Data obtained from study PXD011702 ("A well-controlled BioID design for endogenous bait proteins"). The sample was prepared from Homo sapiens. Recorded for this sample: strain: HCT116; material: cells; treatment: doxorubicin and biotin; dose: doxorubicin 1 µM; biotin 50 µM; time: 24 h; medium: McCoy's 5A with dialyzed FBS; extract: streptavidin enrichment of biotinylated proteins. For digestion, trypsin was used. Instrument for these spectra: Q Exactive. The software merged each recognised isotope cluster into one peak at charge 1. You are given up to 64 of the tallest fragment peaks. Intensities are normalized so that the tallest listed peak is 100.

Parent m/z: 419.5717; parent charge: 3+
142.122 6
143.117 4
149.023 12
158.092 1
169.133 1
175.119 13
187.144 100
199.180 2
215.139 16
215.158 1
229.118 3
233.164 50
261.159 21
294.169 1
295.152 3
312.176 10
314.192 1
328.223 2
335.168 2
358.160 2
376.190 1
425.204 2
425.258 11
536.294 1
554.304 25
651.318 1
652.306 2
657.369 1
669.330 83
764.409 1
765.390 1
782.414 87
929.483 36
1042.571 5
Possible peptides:
1. TILFIDEIHR: 99%
Elemental formula: C58H93N15O16
Error: +0.6 ppm
Bonds covered: 8 of 9
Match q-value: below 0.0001
From protein: ATPase WRNIP1 (WRNIP1, Q96S55)
Residues: 323-332
Protein's organism: Homo sapiens
Observed mass: 1255.693 Da
Order not fixed by the main ion series: T1-I2
Fragment annotation:
142.122 6 none
143.117 4 none
149.023 12 none
158.092 1 y1-NH3+
169.133 1 none
175.119 13 y1+
187.144 100 a2+
199.180 2 none
215.139 16 b2+
215.158 1 none
229.118 3 internal-ID
233.164 50 internal-LF-CO
261.159 21 internal-LF
294.169 1 y2-H2O+
295.152 3 y2-NH3+
312.176 10 y2+
314.192 1 none
328.223 2 b3+
335.168 2 y5++
358.160 2 internal-IDE
376.190 1 none
425.204 2 none
425.258 11 y3+
536.294 1 y4-H2O+
554.304 25 y4+
651.318 1 y5-H2O+
652.306 2 y5-NH3+
657.369 1 none
669.330 83 y5+
764.409 1 y6-H2O+
765.390 1 y6-NH3+
782.414 87 y6+
929.483 36 y7+
1042.571 5 y8+